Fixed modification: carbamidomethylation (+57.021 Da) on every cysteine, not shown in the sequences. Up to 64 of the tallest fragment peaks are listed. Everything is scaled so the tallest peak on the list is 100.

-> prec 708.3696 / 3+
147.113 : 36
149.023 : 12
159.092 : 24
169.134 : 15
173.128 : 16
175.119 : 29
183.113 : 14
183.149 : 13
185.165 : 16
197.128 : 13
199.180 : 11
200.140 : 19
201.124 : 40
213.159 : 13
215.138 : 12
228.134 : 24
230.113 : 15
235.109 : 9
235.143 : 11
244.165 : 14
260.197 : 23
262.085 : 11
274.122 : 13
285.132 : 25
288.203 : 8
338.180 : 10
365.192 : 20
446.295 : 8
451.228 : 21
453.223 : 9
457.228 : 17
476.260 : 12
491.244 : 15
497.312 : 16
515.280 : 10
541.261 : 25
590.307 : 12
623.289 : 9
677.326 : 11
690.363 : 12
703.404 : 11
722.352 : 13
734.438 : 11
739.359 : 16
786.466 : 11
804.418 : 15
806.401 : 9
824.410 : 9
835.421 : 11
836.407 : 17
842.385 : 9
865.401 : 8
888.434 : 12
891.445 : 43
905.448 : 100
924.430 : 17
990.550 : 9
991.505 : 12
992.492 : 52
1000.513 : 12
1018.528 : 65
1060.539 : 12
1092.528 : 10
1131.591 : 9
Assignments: 147.113 [y1]; 173.128 [int LS-CO]; 183.113 [int LS-H2O]; 185.165 [int VL-CO]; 200.140 [a2]; 201.124 [int LS]; 213.159 [int VL]; 215.138 [y4-NH3++]; 228.134 [b2]; 260.197 [y2]; 365.192 [b3]; 446.295 [y4]; 453.223 [b8++]; 476.260 [int HPQL]; 541.261 [int PQLSD]; 590.307 [b5]; 690.363 [y6]; 804.418 [y7]; 888.434 [b8-NH3]; 891.445 [y8]; 905.448 [b8]; 992.492 [y9]; 1000.513 [b9-H2O]; 1018.528 [b9]
What it could be:
- INHPQLSDLLTSNDESVLK (0.99)
PTMs: none
Elemental formula: C91H151N25O33
Theoretical neutral mass: 2122.0906 Da
Precursor mass error: -1.7 ppm
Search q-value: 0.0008
Precursor neutral mass: 2122.087 Da
Cleavage: one end was not made by the enzyme
Residues whose order the peaks leave open: I1-N2, P4-Q5, L6-D8, D14-E15, S16-V17

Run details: Species of origin: Schistosoma mansoni. Experimental condition: material: male posterior third (back end); time: adult, 45 days after mouse infection; sex: male. Digestion enzyme: trypsin.